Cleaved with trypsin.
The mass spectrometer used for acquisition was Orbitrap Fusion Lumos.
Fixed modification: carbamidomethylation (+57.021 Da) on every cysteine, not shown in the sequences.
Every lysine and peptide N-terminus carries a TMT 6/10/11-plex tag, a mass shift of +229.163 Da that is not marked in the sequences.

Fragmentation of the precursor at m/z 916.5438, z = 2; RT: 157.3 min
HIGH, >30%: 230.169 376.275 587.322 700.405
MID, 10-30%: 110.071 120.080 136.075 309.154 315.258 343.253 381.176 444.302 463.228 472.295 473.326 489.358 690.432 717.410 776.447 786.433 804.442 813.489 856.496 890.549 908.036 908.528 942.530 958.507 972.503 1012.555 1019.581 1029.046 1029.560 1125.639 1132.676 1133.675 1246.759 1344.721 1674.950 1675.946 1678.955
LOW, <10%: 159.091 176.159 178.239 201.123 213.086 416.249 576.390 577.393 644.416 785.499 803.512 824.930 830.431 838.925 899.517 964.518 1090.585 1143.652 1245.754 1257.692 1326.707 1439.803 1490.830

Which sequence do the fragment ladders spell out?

Since the precursor at m/z 916.5438 has charge 2+, its neutral mass is 1831.073 Da.

y fragments, read from the C-terminus, starting with one water and one proton (19.018):
y1 376.275: +357.257 = K(+229.16)
y2 489.358: +113.083 = L/I
y3 576.390: +87.032 = S
y4 690.432: +114.042 = N
y5 803.512: +113.080 = L/I
y6 890.549: +87.037 = S
y7 1019.581: +129.032 = E
y8 1132.676: +113.095 = L/I
y9 1245.754: +113.078 = L/I
From the final y ion to the full peptide (MH+): 586.33 = an unresolved gap

b series (read from the N-terminus; start 1.007, a proton):
b1 343.253: +342.246 = L/I with the terminal +229.16
b2 472.295: +129.042 = E
b3 587.322: +115.027 = D
b4 700.405: +113.083 = L/I
b5 813.489: +113.084 = L/I
b6 942.530: +129.041 = E
b7 1029.560: +87.030 = S

Matched peptide: LEDILESINSIK. Calculated mass: 1831.071 Da. Telling L from I takes more than these masses.

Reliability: 0.99
Annotated peaks:
201.123 → internal-SI
230.169 → intact tag
315.258 → a1
343.253 → b1
376.275 → y1
444.302 → a2
472.295 → b2
489.358 → y2
576.390 → y3
587.322 → b3
690.432 → y4
700.405 → b4
785.499 → y5-H2O
803.512 → y5
813.489 → b5
890.549 → y6
942.530 → b6
1019.581 → y7
1029.560 → b7
1132.676 → y8
1133.675 → y8+i
1245.754 → y9